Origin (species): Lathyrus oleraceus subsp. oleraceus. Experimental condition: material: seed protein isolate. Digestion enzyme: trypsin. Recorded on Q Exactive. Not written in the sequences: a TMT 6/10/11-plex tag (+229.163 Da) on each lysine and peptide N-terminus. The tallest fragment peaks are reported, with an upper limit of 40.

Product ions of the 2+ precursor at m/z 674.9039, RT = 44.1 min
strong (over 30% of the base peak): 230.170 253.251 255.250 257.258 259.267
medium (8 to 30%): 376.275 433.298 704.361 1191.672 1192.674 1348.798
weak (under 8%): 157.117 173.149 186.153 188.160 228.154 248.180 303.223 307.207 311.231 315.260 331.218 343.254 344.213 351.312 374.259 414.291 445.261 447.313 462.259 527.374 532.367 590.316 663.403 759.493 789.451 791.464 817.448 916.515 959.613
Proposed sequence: TMQNIVGK, probability 0.90
Mods: only the fixed ones
Monoisotopic mass: 1347.7950 Da
Mass error: -1.3 ppm
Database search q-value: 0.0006
Precursor neutral mass: 1347.793 Da
Order taken from the database: none
Fragment annotation:
230.170,cleaved tag
303.223,a1
331.218,b1
376.275,y1
433.298,y2
462.259,b2
532.367,y3
590.316,b3
704.361,b4
759.493,y5
789.451,a5
817.448,b5
916.515,b6
1348.798,p